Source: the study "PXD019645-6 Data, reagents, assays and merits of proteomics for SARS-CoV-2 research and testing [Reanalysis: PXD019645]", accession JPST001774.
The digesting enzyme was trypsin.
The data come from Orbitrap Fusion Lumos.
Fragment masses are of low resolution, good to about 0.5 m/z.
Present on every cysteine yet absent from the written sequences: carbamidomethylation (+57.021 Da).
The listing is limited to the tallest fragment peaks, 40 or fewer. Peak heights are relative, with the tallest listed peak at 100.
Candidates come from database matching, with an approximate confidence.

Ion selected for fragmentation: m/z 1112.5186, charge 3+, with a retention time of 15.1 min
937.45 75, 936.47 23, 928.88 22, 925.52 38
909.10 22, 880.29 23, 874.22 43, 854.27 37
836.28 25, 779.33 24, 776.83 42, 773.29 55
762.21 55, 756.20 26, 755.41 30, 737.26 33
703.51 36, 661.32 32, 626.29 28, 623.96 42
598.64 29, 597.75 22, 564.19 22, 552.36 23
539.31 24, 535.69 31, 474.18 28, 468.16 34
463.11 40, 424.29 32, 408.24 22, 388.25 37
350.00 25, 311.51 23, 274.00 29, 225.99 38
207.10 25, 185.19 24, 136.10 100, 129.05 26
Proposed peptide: ENGFHGLVAYDSDYALCNIPYYFSAHALK, 0.90
Mass error: -1.6 ppm
Share of listed intensity explained: 42%
Bonds covered: 9 of 28
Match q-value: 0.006
Stretches of unproven order: E1-V8, Y10-D13, Y14-I19, P20-Y21, H26-K29
Interpreted peaks: y4 at 468.16, y5 at 539.31, y6 at 626.29, y7 at 773.29, y8 at 936.47, y10^2 at 598.64, b8 at 854.27, b9 at 925.52, b9^2 at 463.11, b13^2 at 703.51, y1-H2O at 129.05, b2-H2O at 225.99, b7-H2O at 737.26, b8-H2O at 836.28, immonium Y at 136.10